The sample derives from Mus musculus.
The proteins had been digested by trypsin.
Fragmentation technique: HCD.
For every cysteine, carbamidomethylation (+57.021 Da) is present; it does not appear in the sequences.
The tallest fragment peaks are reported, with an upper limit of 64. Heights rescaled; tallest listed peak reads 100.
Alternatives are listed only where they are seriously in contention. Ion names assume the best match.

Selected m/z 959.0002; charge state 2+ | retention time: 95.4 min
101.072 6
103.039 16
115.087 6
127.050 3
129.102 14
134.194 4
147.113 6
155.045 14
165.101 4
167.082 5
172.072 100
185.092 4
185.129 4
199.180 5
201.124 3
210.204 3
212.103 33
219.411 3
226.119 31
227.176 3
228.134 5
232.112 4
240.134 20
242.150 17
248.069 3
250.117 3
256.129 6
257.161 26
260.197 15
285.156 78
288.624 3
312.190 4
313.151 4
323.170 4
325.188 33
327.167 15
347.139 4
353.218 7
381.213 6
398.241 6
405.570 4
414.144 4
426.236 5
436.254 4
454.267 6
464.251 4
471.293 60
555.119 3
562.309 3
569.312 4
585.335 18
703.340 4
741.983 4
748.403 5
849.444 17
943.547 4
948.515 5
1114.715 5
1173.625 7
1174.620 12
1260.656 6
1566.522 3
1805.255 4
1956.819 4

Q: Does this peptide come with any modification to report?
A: Nope.

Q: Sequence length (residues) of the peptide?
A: It contains 17 residues.

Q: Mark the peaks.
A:
y1 +K: 147.113
y2 +L: 260.197
y4 +PN: 471.293
y5 +N: 585.335
y6 +Y: 748.403
y7 +T: 849.444
y8 +V: 948.515
y10 +PQ: 1173.625
y11 +S: 1260.656
b2 +GN: 172.072
b3 +L: 285.156
b4 +L: 398.241
y1-H2O: 129.102
y4-NH3: 454.267
b2-NH3: 155.045
b4-NH3: 381.213
a3: 257.161
internal SP-H2O: 167.082
internal SP: 185.092
internal LL-CO: 199.180
internal VT: 201.124
internal NP: 212.103
internal PQ: 226.119
internal LL: 227.176
internal NL: 228.134
internal LQ: 242.150
internal SPQ: 313.151
internal PQV: 325.188
internal QMS: 347.139
internal PQVT: 426.236
internal PQVTYN: 703.340
Imm-Q: 101.072

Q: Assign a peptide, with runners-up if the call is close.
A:
  GNLLQMSPQVTYNPNLK (confidence 0.99)

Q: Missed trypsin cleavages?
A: None were missed.

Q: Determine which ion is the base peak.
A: The signal at m/z 172.072 is annotated b2: the first 2 residues (GN), charge 1+.

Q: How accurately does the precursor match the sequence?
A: Taking 958.9986 as the calculated m/z, the error equals +1.7 ppm.

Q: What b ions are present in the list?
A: b2, b3 and b4.